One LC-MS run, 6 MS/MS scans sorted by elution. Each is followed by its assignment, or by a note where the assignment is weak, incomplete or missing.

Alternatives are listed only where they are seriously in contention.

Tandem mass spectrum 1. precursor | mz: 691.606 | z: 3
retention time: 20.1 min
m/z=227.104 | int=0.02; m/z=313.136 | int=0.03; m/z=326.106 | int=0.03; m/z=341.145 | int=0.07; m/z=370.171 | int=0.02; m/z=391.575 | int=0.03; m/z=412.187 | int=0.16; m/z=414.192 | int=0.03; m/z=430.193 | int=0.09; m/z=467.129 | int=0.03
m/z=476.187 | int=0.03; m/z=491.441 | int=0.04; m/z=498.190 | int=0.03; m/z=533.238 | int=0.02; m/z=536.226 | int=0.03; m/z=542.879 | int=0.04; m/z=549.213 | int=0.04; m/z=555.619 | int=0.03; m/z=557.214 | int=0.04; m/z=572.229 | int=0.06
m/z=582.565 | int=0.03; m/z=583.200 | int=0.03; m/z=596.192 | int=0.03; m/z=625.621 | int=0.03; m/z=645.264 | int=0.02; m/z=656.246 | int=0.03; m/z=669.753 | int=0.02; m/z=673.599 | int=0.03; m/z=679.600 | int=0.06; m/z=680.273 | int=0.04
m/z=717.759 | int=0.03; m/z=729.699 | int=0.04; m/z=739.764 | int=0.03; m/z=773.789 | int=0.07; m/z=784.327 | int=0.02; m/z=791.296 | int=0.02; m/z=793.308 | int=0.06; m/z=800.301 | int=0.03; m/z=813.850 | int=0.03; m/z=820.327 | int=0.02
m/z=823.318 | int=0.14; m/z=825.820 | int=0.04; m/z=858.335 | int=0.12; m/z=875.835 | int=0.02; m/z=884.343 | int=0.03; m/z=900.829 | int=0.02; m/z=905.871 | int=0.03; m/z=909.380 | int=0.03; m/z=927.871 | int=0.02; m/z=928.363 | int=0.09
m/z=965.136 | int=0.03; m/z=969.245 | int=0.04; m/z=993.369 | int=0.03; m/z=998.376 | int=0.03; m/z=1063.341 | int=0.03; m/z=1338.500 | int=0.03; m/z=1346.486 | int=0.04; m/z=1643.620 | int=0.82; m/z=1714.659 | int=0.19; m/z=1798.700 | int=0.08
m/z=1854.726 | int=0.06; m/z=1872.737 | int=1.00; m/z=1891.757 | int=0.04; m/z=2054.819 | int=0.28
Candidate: AEGTAPEAPAAESESTTEASE + a calcium ion in place of two protons (+37.947 Da) (site open) - 40%
Neutral mass: 2071.796 Da
Peak labels:
m/z=227.104 | int=0.02 | id=int PE; m/z=313.136 | int=0.03 | id=unassigned; m/z=326.106 | int=0.03 | id=unassigned; m/z=341.145 | int=0.07 | id=b4-H2O; m/z=370.171 | int=0.02 | id=unassigned; m/z=391.575 | int=0.03 | id=unassigned; m/z=412.187 | int=0.16 | id=b5-H2O; m/z=414.192 | int=0.03 | id=unassigned; m/z=430.193 | int=0.09 | id=b5; m/z=467.129 | int=0.03 | id=unassigned
m/z=476.187 | int=0.03 | id=unassigned; m/z=491.441 | int=0.04 | id=unassigned; m/z=498.190 | int=0.03 | id=unassigned; m/z=533.238 | int=0.02 | id=unassigned; m/z=536.226 | int=0.03 | id=y5; m/z=542.879 | int=0.04 | id=unassigned; m/z=549.213 | int=0.04 | id=unassigned; m/z=555.619 | int=0.03 | id=unassigned; m/z=557.214 | int=0.04 | id=unassigned; m/z=572.229 | int=0.06 | id=unassigned
m/z=582.565 | int=0.03 | id=unassigned; m/z=583.200 | int=0.03 | id=unassigned; m/z=596.192 | int=0.03 | id=unassigned; m/z=625.621 | int=0.03 | id=unassigned; m/z=645.264 | int=0.02 | id=unassigned; m/z=656.246 | int=0.03 | id=unassigned; m/z=669.753 | int=0.02 | id=unassigned; m/z=673.599 | int=0.03 | id=unassigned; m/z=679.600 | int=0.06 | id=unassigned; m/z=680.273 | int=0.04 | id=unassigned
m/z=717.759 | int=0.03 | id=unassigned; m/z=729.699 | int=0.04 | id=unassigned; m/z=739.764 | int=0.03 | id=unassigned; m/z=773.789 | int=0.07 | id=unassigned; m/z=784.327 | int=0.02 | id=unassigned; m/z=791.296 | int=0.02 | id=unassigned; m/z=793.308 | int=0.06 | id=unassigned; m/z=800.301 | int=0.03 | id=unassigned; m/z=813.850 | int=0.03 | id=unassigned; m/z=820.327 | int=0.02 | id=unassigned
m/z=823.318 | int=0.14 | id=unassigned; m/z=825.820 | int=0.04 | id=unassigned; m/z=858.335 | int=0.12 | id=unassigned; m/z=875.835 | int=0.02 | id=unassigned; m/z=884.343 | int=0.03 | id=unassigned; m/z=900.829 | int=0.02 | id=unassigned; m/z=905.871 | int=0.03 | id=unassigned; m/z=909.380 | int=0.03 | id=unassigned; m/z=927.871 | int=0.02 | id=unassigned; m/z=928.363 | int=0.09 | id=unassigned
m/z=965.136 | int=0.03 | id=unassigned; m/z=969.245 | int=0.04 | id=unassigned; m/z=993.369 | int=0.03 | id=unassigned; m/z=998.376 | int=0.03 | id=unassigned; m/z=1063.341 | int=0.03 | id=unassigned; m/z=1338.500 | int=0.03 | id=unassigned; m/z=1346.486 | int=0.04 | id=y13; m/z=1643.620 | int=0.82 | id=y16; m/z=1714.659 | int=0.19 | id=y17; m/z=1798.700 | int=0.08 | id=unassigned
m/z=1854.726 | int=0.06 | id=y19-H2O; m/z=1872.737 | int=1.00 | id=y19; m/z=1891.757 | int=0.04 | id=unassigned; m/z=2054.819 | int=0.28 | id=unassigned

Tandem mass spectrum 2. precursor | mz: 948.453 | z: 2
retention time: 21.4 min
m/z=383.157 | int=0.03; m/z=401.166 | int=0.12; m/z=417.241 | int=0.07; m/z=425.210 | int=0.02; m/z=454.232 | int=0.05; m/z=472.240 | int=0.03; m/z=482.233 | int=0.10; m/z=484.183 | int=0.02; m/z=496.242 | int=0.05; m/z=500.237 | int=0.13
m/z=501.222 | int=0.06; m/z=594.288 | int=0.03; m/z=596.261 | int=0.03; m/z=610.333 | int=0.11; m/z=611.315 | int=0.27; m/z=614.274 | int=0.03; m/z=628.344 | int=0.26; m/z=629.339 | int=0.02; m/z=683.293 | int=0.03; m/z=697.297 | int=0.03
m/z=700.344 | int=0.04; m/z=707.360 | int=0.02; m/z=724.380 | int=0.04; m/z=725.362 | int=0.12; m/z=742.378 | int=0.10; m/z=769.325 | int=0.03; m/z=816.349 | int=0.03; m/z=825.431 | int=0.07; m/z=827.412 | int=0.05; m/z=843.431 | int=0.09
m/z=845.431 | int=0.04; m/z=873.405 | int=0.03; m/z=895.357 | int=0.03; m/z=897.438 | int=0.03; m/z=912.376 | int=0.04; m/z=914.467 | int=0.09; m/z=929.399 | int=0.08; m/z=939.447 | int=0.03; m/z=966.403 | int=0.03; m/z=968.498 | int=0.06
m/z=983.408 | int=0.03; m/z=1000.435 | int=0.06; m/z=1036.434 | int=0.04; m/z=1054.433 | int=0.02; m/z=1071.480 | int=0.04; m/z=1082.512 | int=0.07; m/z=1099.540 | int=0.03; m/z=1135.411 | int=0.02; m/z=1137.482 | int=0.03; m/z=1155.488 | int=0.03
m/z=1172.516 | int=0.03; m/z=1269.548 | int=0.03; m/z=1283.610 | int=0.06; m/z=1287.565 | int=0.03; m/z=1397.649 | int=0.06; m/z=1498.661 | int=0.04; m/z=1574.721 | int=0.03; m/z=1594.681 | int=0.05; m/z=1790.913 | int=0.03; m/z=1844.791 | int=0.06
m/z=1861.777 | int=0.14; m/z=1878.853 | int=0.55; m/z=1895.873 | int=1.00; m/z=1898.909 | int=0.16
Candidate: DGLDVNS(-h2o)NNAATNPNGVNK - 85%
PTMs: dehydration on S7
Neutral mass: 1894.891 Da
Order not shown by the fragments: D1-D4, N9-A10, P14-N15, G16-K19
Peak labels:
m/z=383.157 | int=0.03 | id=b4-H2O; m/z=401.166 | int=0.12 | id=b4; m/z=417.241 | int=0.07 | id=y4; m/z=425.210 | int=0.02 | id=unassigned; m/z=454.232 | int=0.05 | id=unassigned; m/z=472.240 | int=0.03 | id=a5; m/z=482.233 | int=0.10 | id=b5-H2O; m/z=484.183 | int=0.02 | id=unassigned; m/z=496.242 | int=0.05 | id=unassigned; m/z=500.237 | int=0.13 | id=b5
m/z=501.222 | int=0.06 | id=unassigned; m/z=594.288 | int=0.03 | id=unassigned; m/z=596.261 | int=0.03 | id=b6-H2O; m/z=610.333 | int=0.11 | id=unassigned; m/z=611.315 | int=0.27 | id=y6-NH3; m/z=614.274 | int=0.03 | id=b6; m/z=628.344 | int=0.26 | id=y6; m/z=629.339 | int=0.02 | id=unassigned; m/z=683.293 | int=0.03 | id=b7; m/z=697.297 | int=0.03 | id=unassigned
m/z=700.344 | int=0.04 | id=unassigned; m/z=707.360 | int=0.02 | id=unassigned; m/z=724.380 | int=0.04 | id=unassigned; m/z=725.362 | int=0.12 | id=y7-NH3; m/z=742.378 | int=0.10 | id=y7; m/z=769.325 | int=0.03 | id=unassigned; m/z=816.349 | int=0.03 | id=unassigned; m/z=825.431 | int=0.07 | id=y8-H2O; m/z=827.412 | int=0.05 | id=unassigned; m/z=843.431 | int=0.09 | id=y8
m/z=845.431 | int=0.04 | id=unassigned; m/z=873.405 | int=0.03 | id=unassigned; m/z=895.357 | int=0.03 | id=unassigned; m/z=897.438 | int=0.03 | id=y9-NH3; m/z=912.376 | int=0.04 | id=unassigned; m/z=914.467 | int=0.09 | id=y9; m/z=929.399 | int=0.08 | id=unassigned; m/z=939.447 | int=0.03 | id=parent-H2O++; m/z=966.403 | int=0.03 | id=unassigned; m/z=968.498 | int=0.06 | id=y10-NH3
m/z=983.408 | int=0.03 | id=unassigned; m/z=1000.435 | int=0.06 | id=unassigned; m/z=1036.434 | int=0.04 | id=b11-NH3; m/z=1054.433 | int=0.02 | id=unassigned; m/z=1071.480 | int=0.04 | id=unassigned; m/z=1082.512 | int=0.07 | id=y11-NH3; m/z=1099.540 | int=0.03 | id=y11; m/z=1135.411 | int=0.02 | id=unassigned; m/z=1137.482 | int=0.03 | id=b12-NH3; m/z=1155.488 | int=0.03 | id=unassigned
m/z=1172.516 | int=0.03 | id=unassigned; m/z=1269.548 | int=0.03 | id=unassigned; m/z=1283.610 | int=0.06 | id=unassigned; m/z=1287.565 | int=0.03 | id=unassigned; m/z=1397.649 | int=0.06 | id=unassigned; m/z=1498.661 | int=0.04 | id=unassigned; m/z=1574.721 | int=0.03 | id=unassigned; m/z=1594.681 | int=0.05 | id=unassigned; m/z=1790.913 | int=0.03 | id=unassigned; m/z=1844.791 | int=0.06 | id=unassigned
m/z=1861.777 | int=0.14 | id=unassigned; m/z=1878.853 | int=0.55 | id=unassigned; m/z=1895.873 | int=1.00 | id=parent; m/z=1898.909 | int=0.16 | id=unassigned

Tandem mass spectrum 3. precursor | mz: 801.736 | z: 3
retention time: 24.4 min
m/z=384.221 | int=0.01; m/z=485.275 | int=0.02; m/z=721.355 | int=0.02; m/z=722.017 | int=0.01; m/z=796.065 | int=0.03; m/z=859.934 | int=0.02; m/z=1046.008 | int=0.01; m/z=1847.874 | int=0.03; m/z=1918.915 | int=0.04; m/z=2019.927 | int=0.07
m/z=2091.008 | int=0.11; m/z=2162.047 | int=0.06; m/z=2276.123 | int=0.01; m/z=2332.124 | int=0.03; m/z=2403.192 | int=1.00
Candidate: AGLAATAESYK(cam)QHNQDLINSSK - 15% / AGLAATAESYKQH(cam)NQDLINSSK - 15%
Neutral mass: 2402.186 Da
Peak labels (best match):
m/z=384.221 | int=0.01 | id=b5; m/z=485.275 | int=0.02 | id=b6; m/z=721.355 | int=0.02 | id=y19+++; m/z=722.017 | int=0.01 | id=unassigned; m/z=796.065 | int=0.03 | id=parent-NH3+++; m/z=859.934 | int=0.02 | id=y14++; m/z=1046.008 | int=0.01 | id=y18++; m/z=1847.874 | int=0.03 | id=y15; m/z=1918.915 | int=0.04 | id=y16; m/z=2019.927 | int=0.07 | id=unassigned
m/z=2091.008 | int=0.11 | id=y18; m/z=2162.047 | int=0.06 | id=y19; m/z=2276.123 | int=0.01 | id=unassigned; m/z=2332.124 | int=0.03 | id=y21; m/z=2403.192 | int=1.00 | id=parent

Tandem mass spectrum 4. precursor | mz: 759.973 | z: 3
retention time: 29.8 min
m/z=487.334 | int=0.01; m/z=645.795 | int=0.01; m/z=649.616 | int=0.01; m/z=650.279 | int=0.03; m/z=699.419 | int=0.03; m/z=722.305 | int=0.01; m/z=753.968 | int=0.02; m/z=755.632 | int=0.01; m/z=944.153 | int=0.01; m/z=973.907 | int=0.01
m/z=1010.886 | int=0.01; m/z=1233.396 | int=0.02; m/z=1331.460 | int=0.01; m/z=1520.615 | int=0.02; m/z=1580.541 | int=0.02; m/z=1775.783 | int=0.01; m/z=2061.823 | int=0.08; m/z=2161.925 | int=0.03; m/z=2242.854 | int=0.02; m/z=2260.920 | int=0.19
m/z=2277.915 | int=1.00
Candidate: DTDGDGIYDKDDAC(cam)PDVAGLK + a calcium ion in place of two protons (+37.947 Da) (site open) - 40%
Neutral mass: 2276.897 Da
Peak labels:
m/z=487.334 | int=0.01 | id=unassigned; m/z=645.795 | int=0.01 | id=unassigned; m/z=649.616 | int=0.01 | id=unassigned; m/z=650.279 | int=0.03 | id=unassigned; m/z=699.419 | int=0.03 | id=unassigned; m/z=722.305 | int=0.01 | id=unassigned; m/z=753.968 | int=0.02 | id=parent-H2O+++; m/z=755.632 | int=0.01 | id=unassigned; m/z=944.153 | int=0.01 | id=unassigned; m/z=973.907 | int=0.01 | id=y18++
m/z=1010.886 | int=0.01 | id=unassigned; m/z=1233.396 | int=0.02 | id=unassigned; m/z=1331.460 | int=0.01 | id=unassigned; m/z=1520.615 | int=0.02 | id=unassigned; m/z=1580.541 | int=0.02 | id=unassigned; m/z=1775.783 | int=0.01 | id=unassigned; m/z=2061.823 | int=0.08 | id=y19; m/z=2161.925 | int=0.03 | id=unassigned; m/z=2242.854 | int=0.02 | id=unassigned; m/z=2260.920 | int=0.19 | id=unassigned
m/z=2277.915 | int=1.00 | id=parent

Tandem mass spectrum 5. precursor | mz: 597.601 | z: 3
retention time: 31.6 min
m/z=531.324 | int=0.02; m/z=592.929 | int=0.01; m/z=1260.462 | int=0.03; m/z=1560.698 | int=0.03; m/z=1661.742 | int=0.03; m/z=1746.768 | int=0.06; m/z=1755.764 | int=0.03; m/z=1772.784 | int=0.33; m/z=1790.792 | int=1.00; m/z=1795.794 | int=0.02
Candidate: ETTEFTVNGQDALATR plus a calcium ion in place of two protons (+37.947 Da), site not determined - 40%
Neutral mass: 1789.781 Da
Peak labels:
m/z=531.324 | int=0.02 | id=y5; m/z=592.929 | int=0.01 | id=unassigned; m/z=1260.462 | int=0.03 | id=b11; m/z=1560.698 | int=0.03 | id=y14; m/z=1661.742 | int=0.03 | id=y15; m/z=1746.768 | int=0.06 | id=unassigned; m/z=1755.764 | int=0.03 | id=unassigned; m/z=1772.784 | int=0.33 | id=unassigned; m/z=1790.792 | int=1.00 | id=parent; m/z=1795.794 | int=0.02 | id=unassigned

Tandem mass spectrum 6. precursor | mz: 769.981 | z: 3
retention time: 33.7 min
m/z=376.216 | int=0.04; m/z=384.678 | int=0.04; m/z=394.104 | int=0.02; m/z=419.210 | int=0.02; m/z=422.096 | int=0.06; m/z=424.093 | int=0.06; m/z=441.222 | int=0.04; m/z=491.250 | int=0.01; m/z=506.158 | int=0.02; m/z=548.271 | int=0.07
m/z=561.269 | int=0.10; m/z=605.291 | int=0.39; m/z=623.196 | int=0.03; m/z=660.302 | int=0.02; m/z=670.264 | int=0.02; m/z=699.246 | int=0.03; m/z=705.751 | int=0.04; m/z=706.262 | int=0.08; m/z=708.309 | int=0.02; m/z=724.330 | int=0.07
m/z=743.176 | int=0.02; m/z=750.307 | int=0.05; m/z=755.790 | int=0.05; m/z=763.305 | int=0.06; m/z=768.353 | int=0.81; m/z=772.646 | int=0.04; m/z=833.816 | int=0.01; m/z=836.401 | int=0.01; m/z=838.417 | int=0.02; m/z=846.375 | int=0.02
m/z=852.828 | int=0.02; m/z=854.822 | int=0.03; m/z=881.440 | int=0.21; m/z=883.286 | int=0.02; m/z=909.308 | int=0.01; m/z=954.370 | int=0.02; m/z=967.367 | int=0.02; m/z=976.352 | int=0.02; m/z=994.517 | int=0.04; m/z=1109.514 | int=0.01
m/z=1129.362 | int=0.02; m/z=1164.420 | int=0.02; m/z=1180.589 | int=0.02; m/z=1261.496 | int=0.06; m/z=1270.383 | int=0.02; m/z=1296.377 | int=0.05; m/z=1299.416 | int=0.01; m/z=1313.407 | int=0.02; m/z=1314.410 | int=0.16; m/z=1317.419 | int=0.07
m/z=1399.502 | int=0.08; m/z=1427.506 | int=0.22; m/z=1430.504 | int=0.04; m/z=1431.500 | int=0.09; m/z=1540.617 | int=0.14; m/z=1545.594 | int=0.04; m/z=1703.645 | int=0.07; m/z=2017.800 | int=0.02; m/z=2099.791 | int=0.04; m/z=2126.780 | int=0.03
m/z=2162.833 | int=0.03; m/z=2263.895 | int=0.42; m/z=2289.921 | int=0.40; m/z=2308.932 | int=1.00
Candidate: LDHSEGSFDSADLIYGGDTQK plus an iron(III) ion in place of three protons (+52.911 Da), site not determined - 40%
Neutral mass: 2306.921 Da
Peak labels:
m/z=376.216 | int=0.04 | id=y3; m/z=384.678 | int=0.04 | id=y7++; m/z=394.104 | int=0.02 | id=unassigned; m/z=419.210 | int=0.02 | id=unassigned; m/z=422.096 | int=0.06 | id=unassigned; m/z=424.093 | int=0.06 | id=unassigned; m/z=441.222 | int=0.04 | id=y8++; m/z=491.250 | int=0.01 | id=y4; m/z=506.158 | int=0.02 | id=unassigned; m/z=548.271 | int=0.07 | id=y5
m/z=561.269 | int=0.10 | id=unassigned; m/z=605.291 | int=0.39 | id=y6; m/z=623.196 | int=0.03 | id=unassigned; m/z=660.302 | int=0.02 | id=unassigned; m/z=670.264 | int=0.02 | id=unassigned; m/z=699.246 | int=0.03 | id=unassigned; m/z=705.751 | int=0.04 | id=unassigned; m/z=706.262 | int=0.08 | id=unassigned; m/z=708.309 | int=0.02 | id=unassigned; m/z=724.330 | int=0.07 | id=unassigned
m/z=743.176 | int=0.02 | id=unassigned; m/z=750.307 | int=0.05 | id=unassigned; m/z=755.790 | int=0.05 | id=unassigned; m/z=763.305 | int=0.06 | id=unassigned; m/z=768.353 | int=0.81 | id=y7; m/z=772.646 | int=0.04 | id=unassigned; m/z=833.816 | int=0.01 | id=unassigned; m/z=836.401 | int=0.01 | id=unassigned; m/z=838.417 | int=0.02 | id=unassigned; m/z=846.375 | int=0.02 | id=unassigned
m/z=852.828 | int=0.02 | id=unassigned; m/z=854.822 | int=0.03 | id=unassigned; m/z=881.440 | int=0.21 | id=y8; m/z=883.286 | int=0.02 | id=unassigned; m/z=909.308 | int=0.01 | id=unassigned; m/z=954.370 | int=0.02 | id=unassigned; m/z=967.367 | int=0.02 | id=unassigned; m/z=976.352 | int=0.02 | id=unassigned; m/z=994.517 | int=0.04 | id=y9; m/z=1109.514 | int=0.01 | id=unassigned
m/z=1129.362 | int=0.02 | id=unassigned; m/z=1164.420 | int=0.02 | id=unassigned; m/z=1180.589 | int=0.02 | id=y11; m/z=1261.496 | int=0.06 | id=unassigned; m/z=1270.383 | int=0.02 | id=unassigned; m/z=1296.377 | int=0.05 | id=unassigned; m/z=1299.416 | int=0.01 | id=unassigned; m/z=1313.407 | int=0.02 | id=unassigned; m/z=1314.410 | int=0.16 | id=b12; m/z=1317.419 | int=0.07 | id=unassigned
m/z=1399.502 | int=0.08 | id=a13; m/z=1427.506 | int=0.22 | id=b13; m/z=1430.504 | int=0.04 | id=unassigned; m/z=1431.500 | int=0.09 | id=unassigned; m/z=1540.617 | int=0.14 | id=unassigned; m/z=1545.594 | int=0.04 | id=unassigned; m/z=1703.645 | int=0.07 | id=b15; m/z=2017.800 | int=0.02 | id=unassigned; m/z=2099.791 | int=0.04 | id=unassigned; m/z=2126.780 | int=0.03 | id=unassigned
m/z=2162.833 | int=0.03 | id=unassigned; m/z=2263.895 | int=0.42 | id=unassigned; m/z=2289.921 | int=0.40 | id=unassigned; m/z=2308.932 | int=1.00 | id=unassigned

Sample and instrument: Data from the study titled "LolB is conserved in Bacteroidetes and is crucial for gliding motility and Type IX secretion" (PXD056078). In terms of species, the sample is from Flavobacterium johnsoniae. Digestion: trypsin. Instrument used: timsTOF Pro.